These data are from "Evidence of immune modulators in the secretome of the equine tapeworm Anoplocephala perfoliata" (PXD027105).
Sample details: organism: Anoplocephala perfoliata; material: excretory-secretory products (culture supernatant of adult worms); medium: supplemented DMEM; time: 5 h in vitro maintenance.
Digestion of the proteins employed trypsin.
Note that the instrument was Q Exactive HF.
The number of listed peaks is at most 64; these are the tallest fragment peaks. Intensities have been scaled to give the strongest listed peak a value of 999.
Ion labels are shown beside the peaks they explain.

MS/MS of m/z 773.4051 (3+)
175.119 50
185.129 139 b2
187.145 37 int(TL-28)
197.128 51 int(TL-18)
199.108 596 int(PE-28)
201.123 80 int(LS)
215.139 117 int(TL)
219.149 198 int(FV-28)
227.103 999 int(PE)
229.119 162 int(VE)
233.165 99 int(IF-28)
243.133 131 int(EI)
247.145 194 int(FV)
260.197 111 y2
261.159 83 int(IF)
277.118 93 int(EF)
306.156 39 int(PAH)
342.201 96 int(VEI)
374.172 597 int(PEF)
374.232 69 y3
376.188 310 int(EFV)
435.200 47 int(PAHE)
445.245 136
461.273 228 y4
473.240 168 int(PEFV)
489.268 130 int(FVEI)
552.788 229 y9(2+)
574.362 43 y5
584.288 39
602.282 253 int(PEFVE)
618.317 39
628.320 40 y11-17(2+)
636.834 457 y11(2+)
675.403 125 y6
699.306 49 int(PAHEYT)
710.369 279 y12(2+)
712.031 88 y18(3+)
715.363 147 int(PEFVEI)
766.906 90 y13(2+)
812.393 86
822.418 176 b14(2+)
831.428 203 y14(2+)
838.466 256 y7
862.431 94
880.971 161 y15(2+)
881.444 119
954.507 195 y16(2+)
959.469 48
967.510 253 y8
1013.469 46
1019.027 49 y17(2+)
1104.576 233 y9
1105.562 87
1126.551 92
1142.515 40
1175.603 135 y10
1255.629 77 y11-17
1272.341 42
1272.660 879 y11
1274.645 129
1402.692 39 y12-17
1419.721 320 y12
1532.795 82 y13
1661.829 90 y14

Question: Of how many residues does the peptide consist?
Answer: Length: 20 residues.

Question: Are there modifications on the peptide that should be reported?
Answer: None.

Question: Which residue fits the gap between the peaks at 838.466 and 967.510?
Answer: The spacing comes out at 129.044. That corresponds to glutamate (E), residue mass 129.043.

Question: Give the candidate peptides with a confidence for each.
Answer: ALPEFVEIFPAHEYTLSNLK
Probability: 99%